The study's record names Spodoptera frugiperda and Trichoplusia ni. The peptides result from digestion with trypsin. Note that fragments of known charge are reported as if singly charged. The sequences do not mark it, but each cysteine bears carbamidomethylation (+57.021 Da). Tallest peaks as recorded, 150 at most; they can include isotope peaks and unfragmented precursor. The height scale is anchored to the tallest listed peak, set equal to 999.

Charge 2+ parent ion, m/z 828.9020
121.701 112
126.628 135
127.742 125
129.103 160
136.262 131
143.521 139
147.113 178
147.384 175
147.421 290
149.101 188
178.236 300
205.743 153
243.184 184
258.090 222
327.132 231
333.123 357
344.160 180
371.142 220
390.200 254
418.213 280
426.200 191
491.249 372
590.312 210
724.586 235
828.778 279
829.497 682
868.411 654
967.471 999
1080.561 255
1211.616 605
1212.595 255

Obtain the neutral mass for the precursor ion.
1655.789 Da, calculated as (m/z − 1.00728) × 2.

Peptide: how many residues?
Number of residues: 15.

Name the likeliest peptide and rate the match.
- GSMGIMLVYDVTNEK, secure

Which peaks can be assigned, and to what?
m/z 129.103: y1-H2O
m/z 147.113: y1
m/z 258.090: b3-H2O
m/z 333.123: b4
m/z 390.200: y3
m/z 426.200: y7-NH3++
m/z 491.249: y4
m/z 590.312: y5
m/z 868.411: y7
m/z 967.471: y8
m/z 1080.561: y9
m/z 1211.616: y10

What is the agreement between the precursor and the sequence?
A theoretical m/z of 828.9022 puts the error at -0.3 ppm.

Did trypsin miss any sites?
Missed cleavages: none.

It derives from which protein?
Ras-related protein Rab-8A (LOC118275344, A0A2H1V4E6, Spodoptera frugiperda), residues 80 to 94; it is shared, with other genes numbering 1.